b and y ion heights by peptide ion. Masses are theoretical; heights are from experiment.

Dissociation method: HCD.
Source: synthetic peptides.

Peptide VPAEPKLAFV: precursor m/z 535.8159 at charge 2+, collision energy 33
118.09 <12> "y1"
197.13 <18> "b2"
265.15 <31> "y2"
268.17 <11> "b3"
397.21 <12> "b4"
477.28 <7> "b9^2+"
486.28 <100> "y9^2+"
577.37 <6> "y5"
674.42 <68> "y6"
735.44 <7> "b7"
803.47 <27> "y7"
874.50 <34> "y8"
971.56 <14> "y9"

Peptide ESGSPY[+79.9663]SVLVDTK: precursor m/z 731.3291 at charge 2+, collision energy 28
147.11 <3> "y1"
217.08 <1> "b2"
248.16 <15> "y2"
361.14 <3> "b4"
363.19 <13> "y3"
462.26 <8> "y4"
551.27 <100> "y9^2+"
575.34 <9> "y5"
594.78 <10> "y10^2+"
674.41 <1> "y6"
761.44 <6> "y7"
1004.47 <4> "y8"
1101.52 <32> "y9"
1188.55 <1> "y10"
1245.58 <3> "y11"

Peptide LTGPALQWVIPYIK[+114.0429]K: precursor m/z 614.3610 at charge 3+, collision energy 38
147.11 <11> "y1"
215.14 <16> "b2"
381.73 <25> "y5^2+"
389.25 <52> "y2"
440.25 <12> "b5"
502.33 <27> "y3"
553.33 <5> "b6"
665.40 <21> "y4"
681.39 <17> "b7"
762.45 <100> "y5"
867.47 <15> "b8"
875.53 <16> "y6"
966.54 <8> "b9"
1160.68 <4> "y8"

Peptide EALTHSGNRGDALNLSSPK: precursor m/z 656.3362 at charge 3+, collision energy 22
708.37 <50> "y14^2+"
776.89 <100> "y15^2+"
827.42 <100> "y16^2+"

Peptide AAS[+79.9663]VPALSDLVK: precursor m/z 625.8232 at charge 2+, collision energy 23
143.08 <2> "b2"
147.11 <2> "y1"
310.08 <4> "b3"
409.15 <1> "b4"
421.75 <10> "y8^2+"
561.32 <5> "y5"
674.41 <2> "y6"
745.45 <2> "y7"
842.50 <100> "y8"
941.57 <3> "y9"
1108.56 <3> "y10"